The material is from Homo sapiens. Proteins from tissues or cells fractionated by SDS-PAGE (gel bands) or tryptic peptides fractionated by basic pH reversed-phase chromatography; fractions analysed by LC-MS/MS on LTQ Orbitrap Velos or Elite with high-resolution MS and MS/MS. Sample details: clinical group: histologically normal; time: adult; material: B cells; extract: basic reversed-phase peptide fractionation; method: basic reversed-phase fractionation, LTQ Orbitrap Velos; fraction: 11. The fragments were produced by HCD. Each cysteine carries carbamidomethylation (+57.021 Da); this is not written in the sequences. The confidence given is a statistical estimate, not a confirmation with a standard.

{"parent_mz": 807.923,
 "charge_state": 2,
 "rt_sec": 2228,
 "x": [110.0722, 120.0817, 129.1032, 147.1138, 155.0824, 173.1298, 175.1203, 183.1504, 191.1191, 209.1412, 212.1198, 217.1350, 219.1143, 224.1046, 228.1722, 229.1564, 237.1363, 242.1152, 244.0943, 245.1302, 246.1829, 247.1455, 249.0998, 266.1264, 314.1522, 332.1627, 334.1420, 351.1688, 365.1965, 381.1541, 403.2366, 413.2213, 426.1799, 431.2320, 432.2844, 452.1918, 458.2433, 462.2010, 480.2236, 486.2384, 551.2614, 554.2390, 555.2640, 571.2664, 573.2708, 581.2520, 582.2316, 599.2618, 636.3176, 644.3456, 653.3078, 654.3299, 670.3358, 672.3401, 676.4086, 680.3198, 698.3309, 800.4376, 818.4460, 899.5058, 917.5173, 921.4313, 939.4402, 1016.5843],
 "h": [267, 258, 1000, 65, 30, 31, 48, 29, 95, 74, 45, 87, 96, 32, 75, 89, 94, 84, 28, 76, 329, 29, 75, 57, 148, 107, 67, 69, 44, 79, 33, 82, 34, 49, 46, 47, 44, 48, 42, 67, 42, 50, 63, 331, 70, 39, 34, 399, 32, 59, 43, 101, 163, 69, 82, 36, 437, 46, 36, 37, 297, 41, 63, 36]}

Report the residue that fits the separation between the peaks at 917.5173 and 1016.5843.
gap=99.0670; residue=valine (V); residue mass=99.0684

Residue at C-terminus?
Residue: valine (V).

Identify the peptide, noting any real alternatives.
FADQHVPGSPFSVKV
Assignment confidence: 0.99

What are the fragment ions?
Imm-H at 110.07, Imm-F at 120.08, internal-PG at 155.08, a2 at 191.12, internal-HV-CO at 209.14, internal-PF-CO at 217.14, b2 at 219.11, internal-PGS-H2O at 224.10, y2-H2O at 228.17, y2-NH3 at 229.16, internal-HV at 237.14, internal-PGS at 242.12, internal-DQ at 244.09, internal-PF at 245.13, y2 at 246.18, internal-QH at 266.13, internal-SPF-H2O at 314.15, internal-SPF at 332.16, b3 at 334.14, internal-QHV at 365.20, internal-DQH at 381.15, internal-PFSV at 431.23, y4 at 432.28, internal-ADQH at 452.19, b4 at 462.20, internal-DQHV at 480.22, internal-PGSPF at 486.24, a5 at 571.27, internal-PGSPFS at 573.27, b5-H2O at 581.25, b5-NH3 at 582.23, b5 at 599.26, a6 at 670.34, y6 at 676.41, b6-H2O at 680.32, b6 at 698.33, y9-H2O at 899.51, y9 at 917.52, b9-H2O at 921.43, b9 at 939.44, y10 at 1016.58

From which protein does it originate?
Filamin-A (FLNA, P21333), residues 2120 to 2134.

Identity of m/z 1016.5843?
Peak at m/z 1016.5843, assigned y10: the last 10 residues (VPGSPFSVKV), charge 1+.

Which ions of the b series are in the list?
b2, b3, b4, b5, b6 and b9.